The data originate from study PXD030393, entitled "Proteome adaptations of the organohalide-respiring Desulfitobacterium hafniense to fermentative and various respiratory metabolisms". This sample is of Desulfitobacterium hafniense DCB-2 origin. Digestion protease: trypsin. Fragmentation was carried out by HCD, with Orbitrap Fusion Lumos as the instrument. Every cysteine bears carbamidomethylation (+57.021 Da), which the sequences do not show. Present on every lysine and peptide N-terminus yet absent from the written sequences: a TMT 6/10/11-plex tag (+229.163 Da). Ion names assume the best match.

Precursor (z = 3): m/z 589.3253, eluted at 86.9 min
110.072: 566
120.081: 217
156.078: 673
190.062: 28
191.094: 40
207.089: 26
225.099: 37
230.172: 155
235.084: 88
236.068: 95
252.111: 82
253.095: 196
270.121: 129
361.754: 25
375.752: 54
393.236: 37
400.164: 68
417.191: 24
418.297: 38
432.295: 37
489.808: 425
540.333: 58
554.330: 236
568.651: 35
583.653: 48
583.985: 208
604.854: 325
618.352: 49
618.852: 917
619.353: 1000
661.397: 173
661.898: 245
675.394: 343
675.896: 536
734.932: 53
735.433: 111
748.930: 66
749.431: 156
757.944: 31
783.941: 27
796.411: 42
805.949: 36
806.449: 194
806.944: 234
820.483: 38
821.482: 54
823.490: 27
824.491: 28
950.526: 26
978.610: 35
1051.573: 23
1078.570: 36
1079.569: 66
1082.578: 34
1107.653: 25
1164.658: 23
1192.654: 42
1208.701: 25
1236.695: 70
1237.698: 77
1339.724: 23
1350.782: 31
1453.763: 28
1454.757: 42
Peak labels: H immonium (110.072), F immonium (120.081), y(1) (156.078), cleaved tag (230.172), y(2)-H2O (252.111), y(2)-NH3 (253.095), y(2) (270.121), b(2)^2+ (375.752), b(1) (393.236), y(3)-NH3 (400.164), y(3) (417.191), b(3)^2+ (432.295), b(4)^2+ (489.808), b(5)^2+ (554.330), precursor-NH3^3+ (583.653), b(6)^2+ (618.852), b(6)^2+ isotope (619.353), b(7)^2+ (675.394), b(7)^2+ isotope (675.896), b(8)^2+ (748.930), b(9)^2+ (805.949), b(4) (978.610), b(5) (1107.653), a(6) (1208.701), b(6) (1236.695), b(6) isotope (1237.698)
Best hit: YKIDEELFNH (very strong, 99%)
Modified residues: only the fixed ones
Calculated mass: 1764.9452 Da
Precursor error: +5.0 ppm
Backbone bonds with an ion: 9 of 9
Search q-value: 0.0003
Taxon: Desulfitobacterium hafniense
Neutral mass: 1764.954 Da